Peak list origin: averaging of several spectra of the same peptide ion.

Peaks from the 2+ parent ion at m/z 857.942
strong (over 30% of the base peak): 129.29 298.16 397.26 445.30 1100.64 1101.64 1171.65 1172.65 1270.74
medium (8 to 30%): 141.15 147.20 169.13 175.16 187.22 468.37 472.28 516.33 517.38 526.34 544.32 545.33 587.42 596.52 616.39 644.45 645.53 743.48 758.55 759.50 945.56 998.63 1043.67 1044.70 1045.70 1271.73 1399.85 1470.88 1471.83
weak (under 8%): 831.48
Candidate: FPAEVAGVDANVVVDGR
Estimated probability: 99%
Modifications: none; Cleavages seen: 10 of 16
Assigned peaks: 1171.65: y12 | 1100.64: y11 | 1172.65: y12 13C | 298.16: b3-18 | 1101.64: y11 13C | 1270.74: y13 | 445.30: b4 | 516.33: a5 | 1271.73: y13 13C | 1043.67: y10 | 1470.88: y15 | 545.33: y5 | 544.32: b5 | 175.16: y1 | 1399.85: y14 | 1471.83: y15 13C | 1044.70: y10 13C | 758.55: y7 | 587.42: a6 | 526.34: b5-18 | 644.45: y6 | 743.48: a8

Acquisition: The sample comes from Zea mays. Fragmentation by HCD. Fragment m/z values are accurate only to about 0.5.